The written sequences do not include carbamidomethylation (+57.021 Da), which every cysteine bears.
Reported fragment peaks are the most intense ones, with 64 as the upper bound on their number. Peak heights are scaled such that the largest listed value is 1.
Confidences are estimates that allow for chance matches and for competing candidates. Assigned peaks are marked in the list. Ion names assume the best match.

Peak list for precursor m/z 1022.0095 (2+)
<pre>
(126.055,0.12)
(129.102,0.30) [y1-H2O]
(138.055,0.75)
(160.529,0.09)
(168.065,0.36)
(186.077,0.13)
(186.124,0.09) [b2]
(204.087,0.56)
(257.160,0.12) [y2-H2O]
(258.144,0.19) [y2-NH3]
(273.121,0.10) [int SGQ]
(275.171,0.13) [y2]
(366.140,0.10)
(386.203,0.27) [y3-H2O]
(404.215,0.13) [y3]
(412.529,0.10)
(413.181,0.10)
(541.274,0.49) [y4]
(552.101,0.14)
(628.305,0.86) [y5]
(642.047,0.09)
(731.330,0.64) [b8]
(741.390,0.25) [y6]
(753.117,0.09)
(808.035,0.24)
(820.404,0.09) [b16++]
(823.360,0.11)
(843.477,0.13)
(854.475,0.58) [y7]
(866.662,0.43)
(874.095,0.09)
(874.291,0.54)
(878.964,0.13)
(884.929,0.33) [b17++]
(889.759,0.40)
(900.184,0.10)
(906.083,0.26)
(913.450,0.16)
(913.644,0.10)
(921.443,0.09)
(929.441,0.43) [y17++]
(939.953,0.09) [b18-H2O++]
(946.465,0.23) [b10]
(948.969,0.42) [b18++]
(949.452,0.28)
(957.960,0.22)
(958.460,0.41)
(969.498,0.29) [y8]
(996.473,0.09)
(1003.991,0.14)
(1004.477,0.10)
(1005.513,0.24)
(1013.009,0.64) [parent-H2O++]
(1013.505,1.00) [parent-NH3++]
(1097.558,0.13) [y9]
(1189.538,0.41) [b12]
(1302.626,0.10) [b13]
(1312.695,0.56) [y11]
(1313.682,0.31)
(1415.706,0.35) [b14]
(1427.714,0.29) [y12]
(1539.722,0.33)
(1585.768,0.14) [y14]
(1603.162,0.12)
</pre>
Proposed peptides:
1. GKSGQSADSKQDLLSHEQK | 98%
Elemental formula: C83H139N27O33
Precursor mass error: +0.8 ppm
Share of listed intensity explained: 56%

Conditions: The specimen is from Homo sapiens. Sample details: material: ejaculated spermatozoa. Proteins were digested with trypsin. Fragmentation: HCD.